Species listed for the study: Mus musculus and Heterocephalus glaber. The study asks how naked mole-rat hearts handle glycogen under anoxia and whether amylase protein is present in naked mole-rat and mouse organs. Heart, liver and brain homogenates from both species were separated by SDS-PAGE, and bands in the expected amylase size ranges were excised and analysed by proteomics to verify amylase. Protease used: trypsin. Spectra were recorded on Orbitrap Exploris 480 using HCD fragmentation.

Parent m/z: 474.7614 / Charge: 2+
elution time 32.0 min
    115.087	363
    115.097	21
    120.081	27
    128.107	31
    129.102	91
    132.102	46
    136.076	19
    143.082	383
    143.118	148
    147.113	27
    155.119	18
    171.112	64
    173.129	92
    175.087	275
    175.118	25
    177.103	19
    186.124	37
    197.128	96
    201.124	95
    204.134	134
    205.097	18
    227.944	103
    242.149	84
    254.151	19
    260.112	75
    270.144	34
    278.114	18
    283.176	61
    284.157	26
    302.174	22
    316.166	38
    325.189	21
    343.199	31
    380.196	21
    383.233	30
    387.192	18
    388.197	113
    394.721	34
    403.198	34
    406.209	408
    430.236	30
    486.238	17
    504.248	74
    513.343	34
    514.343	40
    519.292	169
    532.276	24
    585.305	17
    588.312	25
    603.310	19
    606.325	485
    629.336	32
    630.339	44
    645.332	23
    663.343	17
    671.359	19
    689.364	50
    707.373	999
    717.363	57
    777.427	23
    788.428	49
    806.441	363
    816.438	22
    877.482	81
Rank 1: AAVTSLW(+15.99)GK [0.90]
Formula: C43H69N11O13
Calculated mass: 947.5076 Da
Mass error: +0.6 ppm
Explained intensity: 76%
Bonds covered: 8 of 8
Stretches of unproven order: none
Fragment assignments: 147.113 = y1 +K, 204.134 = y2 +G, 406.209 = y3 +W(+15.99), 519.292 = y4 +L, 606.325 = y5 +S, 707.373 = y6 +T, 806.441 = y7 +V, 877.482 = y8 +A, 143.082 = b2 +AA, 242.149 = b3 +V, 343.199 = b4 +T, 129.102 = y1-H2O, 186.124 = y2-H2O, 388.197 = y3-H2O, 588.312 = y5-H2O, 689.364 = y6-H2O, 788.428 = y7-H2O, 394.721 = y7-H2O++, 325.189 = b4-H2O, 115.087 = a2, 143.118 = int AV-CO, 171.112 = int AV, 173.129 = int VT-CO, 201.124 = int VT, 302.174 = int TSL, 316.166 = int LW(+15.99), 403.198 = int SLW(+15.99), 504.248 = int TSLW(+15.99)